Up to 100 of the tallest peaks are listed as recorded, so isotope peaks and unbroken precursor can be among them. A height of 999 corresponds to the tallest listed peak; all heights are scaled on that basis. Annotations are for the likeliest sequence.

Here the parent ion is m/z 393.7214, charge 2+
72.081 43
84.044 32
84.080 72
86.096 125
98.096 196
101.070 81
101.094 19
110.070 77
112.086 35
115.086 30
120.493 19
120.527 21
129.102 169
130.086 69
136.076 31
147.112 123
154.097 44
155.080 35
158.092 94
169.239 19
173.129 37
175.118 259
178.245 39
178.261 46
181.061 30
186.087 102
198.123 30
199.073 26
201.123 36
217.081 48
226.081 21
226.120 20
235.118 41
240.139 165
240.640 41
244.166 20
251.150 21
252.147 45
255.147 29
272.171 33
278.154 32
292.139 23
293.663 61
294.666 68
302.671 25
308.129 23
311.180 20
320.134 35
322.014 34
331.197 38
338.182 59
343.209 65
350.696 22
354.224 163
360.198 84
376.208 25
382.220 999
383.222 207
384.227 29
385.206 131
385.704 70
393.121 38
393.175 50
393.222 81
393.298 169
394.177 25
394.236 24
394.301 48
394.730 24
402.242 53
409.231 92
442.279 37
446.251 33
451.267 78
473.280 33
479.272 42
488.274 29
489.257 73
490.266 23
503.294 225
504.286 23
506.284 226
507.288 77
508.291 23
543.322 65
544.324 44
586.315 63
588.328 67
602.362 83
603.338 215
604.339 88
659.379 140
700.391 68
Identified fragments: 147.112 [y1 +K] | 331.197 [y3 +PS] | 489.257 [y5 +SA] | 586.315 [y6 +P] | 293.663 [y6^2] | 201.123 [b2 +IS] | 385.206 [b4 +PS] | 129.102 [y1-18] | 130.086 [y1-17] | 173.129 [a2] | 84.080 [immonium K-17] | 86.096 [immonium L/I]
ID: ISPSAPSK
Match confidence: probable
Formula: C34H59N9O12
Theoretical neutral mass: 785.4283 Da
Intensity explained: 14%
Backbone bonds with an ion: 5 of 7
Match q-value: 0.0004
Probable second peptide in the scan: RGPAPPPPPHR, 3+, precursor 393.56. Ions: 175.118 [y1] | 311.180 [b3] | 382.220 [b4] | 409.231 [y3] | 479.272 [b5] | 506.284 [y4] | 603.338 [y5] | 700.391 [y6]

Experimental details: Protease used: trypsin. Fragmented using HCD.